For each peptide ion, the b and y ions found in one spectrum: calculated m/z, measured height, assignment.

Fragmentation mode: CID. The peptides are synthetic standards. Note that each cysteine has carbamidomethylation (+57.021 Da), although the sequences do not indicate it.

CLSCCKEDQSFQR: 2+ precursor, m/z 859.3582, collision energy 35
274.12	11	b2
303.18	23	y2
361.15	19	b3
405.16	30	b6²⁺
450.25	22	y3
455.21	34	y7²⁺
519.25	6	y8²⁺
521.18	18	b4
527.19	5	b8²⁺
537.28	28	y4
591.22	4	b9²⁺
599.27	14	y9²⁺
665.34	100	y5
679.28	32	y10²⁺
681.22	12	b5
708.27	5	b11²⁺
722.80	91	y11²⁺
772.30	5	b12²⁺
779.34	15	y12²⁺
780.36	62	y6
809.31	14	b6
909.41	85	y7
938.35	8	b7
1037.50	40	y8
1053.38	75	b8
1181.44	20	b9
1197.53	24	y9
1268.47	7	b10
1357.56	26	y10
1415.54	11	b11
1444.59	31	y11
1543.60	3	b12

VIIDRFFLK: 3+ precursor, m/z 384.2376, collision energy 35
147.11	1	y1
213.16	9	b2
260.20	1	y2
299.19	1	b5²⁺
326.24	1	b3
355.72	1	y5²⁺
372.72	1	b6²⁺
407.27	1	y3
413.23	2	y6²⁺
441.27	1	b4
446.26	1	b7²⁺
469.78	100	y7²⁺
526.32	14	y8²⁺
554.33	1	y4
597.37	1	b5
710.43	1	y5
825.46	1	y6
891.51	1	b7
938.55	1	y7

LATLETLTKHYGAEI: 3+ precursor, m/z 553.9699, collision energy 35
185.13	7	b2
261.14	1	y2
286.18	2	b3
332.18	1	y3
345.17	1	y6²⁺
389.20	1	y4
399.26	1	b4
409.21	1	y7²⁺
459.74	3	y8²⁺
486.29	1	b9²⁺
516.28	3	y9²⁺
528.30	3	b5
552.27	1	y5
566.80	4	y10²⁺
629.35	1	b6
631.32	13	y11²⁺
636.35	1	b11²⁺
687.87	14	y12²⁺
689.33	1	y6
700.38	5	b13²⁺
738.39	100	y13²⁺
742.43	1	b7
764.90	63	b14²⁺
773.91	18	y14²⁺
817.42	1	y7
843.48	1	b8
918.47	1	y8
971.58	1	b9
1031.55	1	y9
1108.64	1	b10
1132.60	1	y10
1261.64	1	y11

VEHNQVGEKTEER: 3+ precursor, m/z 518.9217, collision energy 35
175.12	7	y1
217.11	1	y3²⁺
229.12	6	b2
267.63	1	y4²⁺
304.16	9	y2
331.68	5	y5²⁺
366.18	8	b3
382.69	1	b7²⁺
396.20	1	y6²⁺
424.71	9	y7²⁺
433.20	4	y3
474.24	6	y8²⁺
480.22	27	b4
534.25	16	y4
538.27	1	y9²⁺
561.78	3	b10²⁺
595.29	43	y10²⁺
608.28	4	b5
626.30	6	b11²⁺
662.35	4	y5
663.82	100	y11²⁺
690.82	20	b12²⁺
707.35	6	b6
728.34	16	y12²⁺
764.37	3	b7
791.39	1	y6
848.41	6	y7
893.41	7	b8
947.48	2	y8
1021.51	2	b9
1075.54	1	y9
1189.58	1	y10

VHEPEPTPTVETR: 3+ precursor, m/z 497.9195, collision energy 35
175.12	1	y1
183.59	1	b3²⁺
203.11	1	y3²⁺
232.12	1	b4²⁺
237.13	7	b2
252.64	1	y4²⁺
276.17	9	y2
296.64	1	b5²⁺
303.17	1	y5²⁺
345.17	2	b6²⁺
351.69	100	y6²⁺
366.18	5	b3
395.69	34	b7²⁺
402.22	1	y7²⁺
405.21	5	y3
444.22	1	b8²⁺
450.74	10	y8²⁺
463.23	1	b4
504.28	4	y4
515.26	1	y9²⁺
544.27	2	b10²⁺
592.27	12	b5
605.33	5	y5
608.80	1	b11²⁺
628.31	1	y11²⁺
659.32	1	b12²⁺
689.33	1	b6
702.38	22	y6
790.37	35	b7
803.43	1	y7
887.43	1	b8
900.48	1	y8